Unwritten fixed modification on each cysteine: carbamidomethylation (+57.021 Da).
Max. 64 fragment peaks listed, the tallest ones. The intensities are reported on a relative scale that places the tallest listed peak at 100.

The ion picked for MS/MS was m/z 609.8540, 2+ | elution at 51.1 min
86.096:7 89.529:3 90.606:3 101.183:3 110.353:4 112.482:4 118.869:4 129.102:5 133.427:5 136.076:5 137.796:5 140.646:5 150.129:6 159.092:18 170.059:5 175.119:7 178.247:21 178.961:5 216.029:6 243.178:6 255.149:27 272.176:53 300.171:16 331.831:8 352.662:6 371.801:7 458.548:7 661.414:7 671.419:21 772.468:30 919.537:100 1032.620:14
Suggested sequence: WLFTGLNVLR (0.99)
PTMs: none
Molecular formula: C59H91N15O13
Error: +1.1 ppm
Matched intensity: 63%
Bonds covered: 5 of 9
Observed mass: 1217.693 Da
Peaks accounted for:
86.096 7 immonium L/I
89.529 3 none
90.606 3 none
101.183 3 none
110.353 4 none
112.482 4 none
118.869 4 none
129.102 5 none
133.427 5 none
136.076 5 none
137.796 5 none
140.646 5 none
150.129 6 none
159.092 18 immonium W
170.059 5 none
175.119 7 y1
178.247 21 none
178.961 5 none
216.029 6 none
243.178 6 none
255.149 27 none
272.176 53 a2
300.171 16 b2
331.831 8 none
352.662 6 none
371.801 7 none
458.548 7 none
661.414 7 none
671.419 21 y6
772.468 30 y7
919.537 100 y8
1032.620 14 y9

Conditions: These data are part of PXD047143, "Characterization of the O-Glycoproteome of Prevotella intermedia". The sample under study is from Prevotella intermedia ATCC 25611 = DSM 20706. Sample conditions: strain: ATCC 25611. The sample was digested using trypsin. The mass spectrometer used for acquisition was Orbitrap Fusion Lumos.